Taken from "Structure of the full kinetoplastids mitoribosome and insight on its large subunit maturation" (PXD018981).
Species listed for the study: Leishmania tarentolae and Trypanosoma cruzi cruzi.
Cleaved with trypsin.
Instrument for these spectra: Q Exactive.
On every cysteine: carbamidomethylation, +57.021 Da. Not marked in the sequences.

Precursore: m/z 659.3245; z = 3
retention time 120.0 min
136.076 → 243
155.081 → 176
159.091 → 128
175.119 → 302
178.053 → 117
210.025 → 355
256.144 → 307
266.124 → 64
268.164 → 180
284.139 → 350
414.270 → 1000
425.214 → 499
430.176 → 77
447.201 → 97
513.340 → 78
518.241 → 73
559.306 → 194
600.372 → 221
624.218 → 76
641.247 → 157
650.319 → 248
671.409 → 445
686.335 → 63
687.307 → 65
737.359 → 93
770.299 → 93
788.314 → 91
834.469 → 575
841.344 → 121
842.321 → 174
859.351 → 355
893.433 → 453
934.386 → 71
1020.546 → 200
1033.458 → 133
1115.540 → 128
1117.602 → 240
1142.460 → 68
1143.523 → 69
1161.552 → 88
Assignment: QHSQCFAPWYASVPGLK [0.99]
Mods: only the fixed ones
Calculated mass: 1974.9411 Da
Error: +5.4 ppm
Intensity explained: 67%
Observed mass: 1974.952 Da
Order not shown by the fragments: Q1-H2, S3-C5, P14-K17
Peak assignments:
m/z 136.076: immonium Y
m/z 155.081: internal PG
m/z 159.091: immonium W
m/z 256.144: internal PW-CO
m/z 266.124: b2
m/z 268.164: internal PGL
m/z 284.139: internal PW
m/z 414.270: y4
m/z 430.176: b7++
m/z 447.201: internal PWY
m/z 513.340: y5
m/z 518.241: internal APWY
m/z 559.306: y10++
m/z 600.372: y6
m/z 624.218: b5-NH3
m/z 641.247: b5
m/z 671.409: y7
m/z 770.299: b6-H2O
m/z 788.314: b6
m/z 834.469: y8
m/z 841.344: b7-H2O
m/z 842.321: b7-NH3
m/z 859.351: b7
m/z 1020.546: y9
m/z 1117.602: y10